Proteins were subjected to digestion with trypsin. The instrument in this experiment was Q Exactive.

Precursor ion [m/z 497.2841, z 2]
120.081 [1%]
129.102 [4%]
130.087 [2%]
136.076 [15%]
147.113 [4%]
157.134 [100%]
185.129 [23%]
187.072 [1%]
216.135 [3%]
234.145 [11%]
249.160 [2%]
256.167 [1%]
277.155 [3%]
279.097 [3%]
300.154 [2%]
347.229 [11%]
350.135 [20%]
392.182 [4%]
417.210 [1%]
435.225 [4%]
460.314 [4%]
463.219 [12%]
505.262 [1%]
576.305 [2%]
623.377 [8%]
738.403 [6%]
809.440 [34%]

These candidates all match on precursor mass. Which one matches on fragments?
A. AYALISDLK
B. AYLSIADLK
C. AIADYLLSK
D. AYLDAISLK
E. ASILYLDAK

C. b and y ions with a match: 1 for A, 2 for B, 9 for C, 4 for D and 1 for E.

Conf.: 99%
Peak identities: a2 at 157.13; y7 at 809.44; b2 at 185.13; int(ADY) at 350.14; imm(Y) at 136.08; int(IADY) at 463.22; y2 at 234.15; y3 at 347.23; y5 at 623.38; y6 at 738.40; y1 at 147.11; y1-18 at 129.10; int(DYL) at 392.18; y4 at 460.31; y2-18 at 216.14; int(DY) at 279.10; int(YL) at 277.16; int(YL-28) at 249.16; y1-17 at 130.09; int(IAD) at 300.15; int(AD) at 187.07; int(DYLL) at 505.26; b3 at 256.17